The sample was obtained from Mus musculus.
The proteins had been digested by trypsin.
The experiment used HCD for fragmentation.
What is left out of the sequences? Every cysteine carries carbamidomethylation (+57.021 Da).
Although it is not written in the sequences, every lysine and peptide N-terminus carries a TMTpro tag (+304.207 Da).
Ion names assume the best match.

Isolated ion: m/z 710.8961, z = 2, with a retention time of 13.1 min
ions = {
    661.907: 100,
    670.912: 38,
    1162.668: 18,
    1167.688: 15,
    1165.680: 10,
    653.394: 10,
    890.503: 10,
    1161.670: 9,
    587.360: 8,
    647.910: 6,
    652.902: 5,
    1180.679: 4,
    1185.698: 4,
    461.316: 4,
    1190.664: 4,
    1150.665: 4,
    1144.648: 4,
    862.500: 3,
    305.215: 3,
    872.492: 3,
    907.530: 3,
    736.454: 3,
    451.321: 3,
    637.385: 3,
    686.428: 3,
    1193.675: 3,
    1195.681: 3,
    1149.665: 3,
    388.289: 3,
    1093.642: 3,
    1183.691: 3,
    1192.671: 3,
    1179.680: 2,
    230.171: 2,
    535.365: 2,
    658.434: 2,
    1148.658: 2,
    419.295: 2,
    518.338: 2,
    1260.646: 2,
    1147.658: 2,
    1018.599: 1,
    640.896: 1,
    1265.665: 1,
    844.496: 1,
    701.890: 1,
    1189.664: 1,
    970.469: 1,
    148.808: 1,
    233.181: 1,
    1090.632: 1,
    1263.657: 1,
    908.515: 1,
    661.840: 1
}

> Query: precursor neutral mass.
It comes to 1419.778 Da, via (m/z − 1.00728) × 2.

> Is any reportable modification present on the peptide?
Yes, the peptide carries phosphorylation on S3.

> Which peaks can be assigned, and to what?
451.321	y1 +K
637.385	y3 +GE
736.454	y4 +V
461.316	b1 +R
518.338	b2 +G
970.469	b6
862.500	y6-H3PO4
587.360	b3-H3PO4
686.428	b4-H3PO4
872.492	b6-H3PO4
661.907	prec-H3PO4²⁺
701.890	prec-H2O²⁺
305.215	intact tag

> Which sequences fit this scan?
* RGS(ph)VGEK - near certain

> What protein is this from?
Rab11 family-interacting protein 5 (Rab11fip5, Q8R361), residues 472 to 478.

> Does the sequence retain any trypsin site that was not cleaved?
Yes, 1; the enzyme did not cut after R1.

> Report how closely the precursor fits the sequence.
A theoretical m/z of 710.8939 puts the error at +3.1 ppm.

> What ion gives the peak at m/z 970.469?
The signal at m/z 970.469 corresponds to b6, namely the first 6 residues (RGSVGE), charge 1+.